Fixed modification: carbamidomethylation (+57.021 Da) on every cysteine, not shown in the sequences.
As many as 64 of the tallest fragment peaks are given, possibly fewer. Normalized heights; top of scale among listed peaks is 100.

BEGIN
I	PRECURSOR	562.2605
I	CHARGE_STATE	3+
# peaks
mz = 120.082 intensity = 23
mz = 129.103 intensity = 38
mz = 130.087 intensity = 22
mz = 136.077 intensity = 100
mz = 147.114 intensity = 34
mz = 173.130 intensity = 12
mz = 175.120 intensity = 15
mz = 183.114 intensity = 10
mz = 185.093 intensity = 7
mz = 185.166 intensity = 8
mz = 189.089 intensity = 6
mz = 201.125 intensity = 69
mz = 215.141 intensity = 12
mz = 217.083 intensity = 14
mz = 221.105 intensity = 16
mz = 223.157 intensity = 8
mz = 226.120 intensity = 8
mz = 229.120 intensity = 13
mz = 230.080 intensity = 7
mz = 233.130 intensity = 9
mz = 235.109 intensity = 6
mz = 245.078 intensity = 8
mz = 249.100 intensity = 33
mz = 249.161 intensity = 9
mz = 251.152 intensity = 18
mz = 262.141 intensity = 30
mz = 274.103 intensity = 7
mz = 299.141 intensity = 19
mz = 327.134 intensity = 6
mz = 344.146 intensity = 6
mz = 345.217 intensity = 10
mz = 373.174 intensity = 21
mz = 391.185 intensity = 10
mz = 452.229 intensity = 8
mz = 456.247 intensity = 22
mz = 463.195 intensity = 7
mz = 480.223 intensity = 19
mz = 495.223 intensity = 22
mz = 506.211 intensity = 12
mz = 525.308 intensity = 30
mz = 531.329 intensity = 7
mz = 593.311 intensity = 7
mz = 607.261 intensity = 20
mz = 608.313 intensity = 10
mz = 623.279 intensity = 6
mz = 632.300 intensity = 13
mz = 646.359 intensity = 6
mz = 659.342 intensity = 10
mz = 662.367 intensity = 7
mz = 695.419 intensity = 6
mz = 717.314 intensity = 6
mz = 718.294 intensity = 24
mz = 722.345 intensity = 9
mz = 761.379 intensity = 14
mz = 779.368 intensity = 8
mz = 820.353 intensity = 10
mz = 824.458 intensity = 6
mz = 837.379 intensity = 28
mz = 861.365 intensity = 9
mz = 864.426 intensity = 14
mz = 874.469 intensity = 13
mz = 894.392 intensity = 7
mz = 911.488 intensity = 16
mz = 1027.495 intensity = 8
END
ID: NDLHLEDIQTDEDK
Conf.: firm
Precursor error: +0.5 ppm
Bond coverage: 10 of 13
Source protein: Centrosomal protein of 97 kDa (CEP97, Q8IW35)
Protein positions: 380-393
Protein's organism: Homo sapiens
Residues whose order the peaks leave open: N1-D2, L3-H4, I8-Q9
Peak identities:
y1-18 129.103
y1-17 130.087
y1 147.114
b2 230.080
y2 262.141
y3-18 373.174
y3 391.185
a4 452.229
b4-17 463.195
b4 480.223
HLED internal 495.223
y4 506.211
b5 593.311
y5 607.261
y6-18 717.314
y6-17 718.294
b6 722.345
b7-17 820.353
b7 837.379

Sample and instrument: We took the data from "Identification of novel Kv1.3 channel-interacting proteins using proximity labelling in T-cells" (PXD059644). The sample material stems from Homo sapiens. Sample details: strain: Jurkat clone E6-1; material: cells; medium: RPMI-1640 with 10% FBS. The proteins had been digested by trypsin. Instrument used: Q Exactive. Fragment m/z values are singly charged equivalents where a charge could be assigned, and as recorded otherwise.